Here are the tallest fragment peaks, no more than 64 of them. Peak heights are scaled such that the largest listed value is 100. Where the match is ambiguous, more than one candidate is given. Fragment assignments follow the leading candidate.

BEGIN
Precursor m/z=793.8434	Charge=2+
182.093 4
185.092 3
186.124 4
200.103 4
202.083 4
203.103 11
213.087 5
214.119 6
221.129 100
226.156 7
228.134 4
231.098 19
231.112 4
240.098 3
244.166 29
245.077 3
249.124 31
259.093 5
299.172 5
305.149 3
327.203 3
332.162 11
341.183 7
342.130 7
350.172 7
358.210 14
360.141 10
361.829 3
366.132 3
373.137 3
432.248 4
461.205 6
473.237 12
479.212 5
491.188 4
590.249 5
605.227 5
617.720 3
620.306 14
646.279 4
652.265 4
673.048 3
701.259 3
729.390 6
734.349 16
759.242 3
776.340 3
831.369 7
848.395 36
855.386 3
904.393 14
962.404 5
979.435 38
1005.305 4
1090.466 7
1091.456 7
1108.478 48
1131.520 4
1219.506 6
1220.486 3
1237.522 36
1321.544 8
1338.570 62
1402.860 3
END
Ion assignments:
- 244.166: y2+
- 358.210: y3+
- 473.237: y4+
- 620.306: y5+
- 734.349: y6+
- 848.395: y7+
- 979.435: y8+
- 1108.478: y9+
- 1237.522: y10+
- 1338.570: y11+
- 249.124: b2+
- 350.172: b3+
- 479.212: b4+
- 226.156: y2-H2O+
- 341.183: y3-NH3+
- 831.369: y7-NH3+
- 962.404: y8-NH3+
- 1090.466: y9-H2O+
- 1091.456: y9-NH3+
- 1219.506: y10-H2O+
- 1220.486: y10-NH3+
- 1321.544: y11-NH3+
- 231.112: b2-H2O+
- 332.162: b3-H2O+
- 461.205: b4-H2O+
- 590.249: b5-H2O+
- 221.129: a2+
- 203.103: internal-TE-CO
- 213.087: internal-TE-H2O
- 231.098: internal-TE
- 259.093: internal-EE
- 342.130: internal-TEE-H2O
- 360.141: internal-TEE
- 491.188: internal-NNFD
Top hit: TFTEEMNNFDNPK (0.99)
Modified residues: none
Formula: C68H99N17O25S
Bond coverage: 10 of 12
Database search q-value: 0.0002
Observed mass: 1585.672 Da
Residues whose order the peaks leave open: T1-F2, P12-K13

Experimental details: organism=Saccharomyces cerevisiae. Sample conditions: material: affinity pull-down eluate. Proteins were digested with trypsin. Acquisition instrument: Orbitrap Fusion Lumos. Fragments with a clear isotope pattern were recalculated as singly charged ions.